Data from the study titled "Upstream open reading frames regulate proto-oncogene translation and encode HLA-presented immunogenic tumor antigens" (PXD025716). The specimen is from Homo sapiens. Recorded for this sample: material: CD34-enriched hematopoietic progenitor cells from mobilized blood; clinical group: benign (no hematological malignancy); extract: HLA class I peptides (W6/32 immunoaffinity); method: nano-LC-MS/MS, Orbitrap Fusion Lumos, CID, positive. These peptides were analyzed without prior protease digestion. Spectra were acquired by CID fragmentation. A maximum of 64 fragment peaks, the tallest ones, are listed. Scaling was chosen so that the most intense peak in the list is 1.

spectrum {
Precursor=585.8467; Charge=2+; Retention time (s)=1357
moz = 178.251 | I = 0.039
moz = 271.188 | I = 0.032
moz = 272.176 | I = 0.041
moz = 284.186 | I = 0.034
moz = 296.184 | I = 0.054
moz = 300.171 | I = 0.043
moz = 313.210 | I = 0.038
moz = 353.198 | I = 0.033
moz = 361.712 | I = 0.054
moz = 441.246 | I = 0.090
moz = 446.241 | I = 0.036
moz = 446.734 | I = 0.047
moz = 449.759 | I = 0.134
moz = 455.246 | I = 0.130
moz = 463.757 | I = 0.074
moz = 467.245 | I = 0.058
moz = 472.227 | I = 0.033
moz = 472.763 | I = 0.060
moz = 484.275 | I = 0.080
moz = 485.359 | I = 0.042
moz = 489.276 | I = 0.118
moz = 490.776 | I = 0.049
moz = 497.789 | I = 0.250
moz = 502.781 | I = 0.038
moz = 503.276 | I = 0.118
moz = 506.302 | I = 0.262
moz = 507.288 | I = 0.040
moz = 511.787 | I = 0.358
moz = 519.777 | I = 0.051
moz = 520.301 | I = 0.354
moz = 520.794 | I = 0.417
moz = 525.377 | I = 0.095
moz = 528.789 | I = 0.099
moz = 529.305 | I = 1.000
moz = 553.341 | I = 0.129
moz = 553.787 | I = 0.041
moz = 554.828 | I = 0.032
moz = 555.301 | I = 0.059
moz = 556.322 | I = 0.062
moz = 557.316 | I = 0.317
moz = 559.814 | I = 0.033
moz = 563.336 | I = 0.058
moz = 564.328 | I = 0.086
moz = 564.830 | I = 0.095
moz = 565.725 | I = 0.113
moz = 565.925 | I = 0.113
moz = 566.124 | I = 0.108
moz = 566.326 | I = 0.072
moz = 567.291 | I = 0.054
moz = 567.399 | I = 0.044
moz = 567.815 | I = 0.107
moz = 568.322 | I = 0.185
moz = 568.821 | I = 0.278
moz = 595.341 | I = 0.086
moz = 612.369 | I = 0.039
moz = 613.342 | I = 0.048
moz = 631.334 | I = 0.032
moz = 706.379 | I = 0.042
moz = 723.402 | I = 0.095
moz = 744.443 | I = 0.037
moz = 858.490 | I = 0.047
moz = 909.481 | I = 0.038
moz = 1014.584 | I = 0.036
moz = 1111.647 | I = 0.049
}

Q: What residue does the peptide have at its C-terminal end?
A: Leucine or isoleucine (L/I).

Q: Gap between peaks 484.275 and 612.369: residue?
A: The spacing of 128.094 matches lysine (K), whose residue mass is 128.095.

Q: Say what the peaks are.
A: 744.443: y_6, 858.490: y_7, 1014.584: y_8, 313.210: b_2, 484.275: b_4, 612.369: b_5, 463.757: b_7²⁺, 520.301: b_8²⁺, 296.184: b_2-NH3, 467.245: b_4-NH3, 595.341: b_5-NH3, 723.402: b_6-NH3, 361.712: b_6-H2O²⁺, 909.481: b_7-NH3, 455.246: b_7-NH3²⁺, 511.787: b_8-NH3²⁺, 556.322: int(KQWL)

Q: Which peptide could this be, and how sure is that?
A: RRNGKQWLL [near certain, 99%]